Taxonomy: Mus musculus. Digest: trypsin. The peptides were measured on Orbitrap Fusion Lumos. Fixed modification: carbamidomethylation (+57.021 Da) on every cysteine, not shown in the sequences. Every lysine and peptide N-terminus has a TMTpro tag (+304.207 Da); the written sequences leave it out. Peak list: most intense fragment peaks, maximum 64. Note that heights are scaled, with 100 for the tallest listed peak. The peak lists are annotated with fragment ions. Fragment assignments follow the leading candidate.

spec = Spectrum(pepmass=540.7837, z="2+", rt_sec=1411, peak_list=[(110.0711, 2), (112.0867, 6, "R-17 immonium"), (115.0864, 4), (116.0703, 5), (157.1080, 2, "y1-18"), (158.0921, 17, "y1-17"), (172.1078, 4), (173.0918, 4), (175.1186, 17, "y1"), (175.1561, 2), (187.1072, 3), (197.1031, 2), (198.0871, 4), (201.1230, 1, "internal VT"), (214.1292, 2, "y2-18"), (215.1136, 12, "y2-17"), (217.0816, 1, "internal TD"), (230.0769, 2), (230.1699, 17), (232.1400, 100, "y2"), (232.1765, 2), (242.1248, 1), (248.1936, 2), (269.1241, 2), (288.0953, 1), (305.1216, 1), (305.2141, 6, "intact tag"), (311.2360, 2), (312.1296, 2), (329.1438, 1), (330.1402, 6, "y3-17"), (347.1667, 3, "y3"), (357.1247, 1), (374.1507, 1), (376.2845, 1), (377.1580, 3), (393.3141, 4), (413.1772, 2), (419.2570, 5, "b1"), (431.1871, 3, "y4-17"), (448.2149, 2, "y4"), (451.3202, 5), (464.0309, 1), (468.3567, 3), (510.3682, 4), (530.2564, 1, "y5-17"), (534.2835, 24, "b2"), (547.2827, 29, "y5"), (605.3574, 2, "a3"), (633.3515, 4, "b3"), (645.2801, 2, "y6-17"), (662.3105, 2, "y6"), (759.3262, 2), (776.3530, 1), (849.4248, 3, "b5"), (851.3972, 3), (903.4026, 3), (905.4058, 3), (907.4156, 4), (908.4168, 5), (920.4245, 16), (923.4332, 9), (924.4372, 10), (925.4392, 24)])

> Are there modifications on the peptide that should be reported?
Nope.

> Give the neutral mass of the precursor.
It comes to 1079.553 Da, via (m/z − 1.00728) × 2.

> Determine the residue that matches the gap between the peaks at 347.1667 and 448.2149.
Between the peaks lies a gap of 101.0482, matching threonine (T), for which the residue mass is 101.0477.

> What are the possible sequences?
1) NDVTDGR, probability 0.99